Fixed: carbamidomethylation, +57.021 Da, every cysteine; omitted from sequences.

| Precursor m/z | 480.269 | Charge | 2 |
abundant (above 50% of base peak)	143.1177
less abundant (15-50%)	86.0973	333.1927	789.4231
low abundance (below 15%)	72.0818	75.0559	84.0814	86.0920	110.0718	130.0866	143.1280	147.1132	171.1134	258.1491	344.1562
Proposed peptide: GISQQLWK [very strong, 99%]
Calculated mass: 958.5236 Da
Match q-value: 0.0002
Order not shown by the fragments: G1-I2, Q4-L6
Ion assignments: imm(K-NH3) 84.0814 | imm(L/I) 86.0973 | y1-NH3 130.0866 | a2 143.1177 | y1 147.1132 | b2 171.1134 | b3 258.1491 | y2 333.1927 | SQQ internal 344.1562 | y6 789.4231

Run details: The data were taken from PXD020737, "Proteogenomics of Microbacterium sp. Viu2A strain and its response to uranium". In terms of species, the sample is from Microbacterium sp. Conditions of this sample: strain: Viu2A. Enzyme: trypsin. Measurements were performed with Q Exactive HF as the instrument.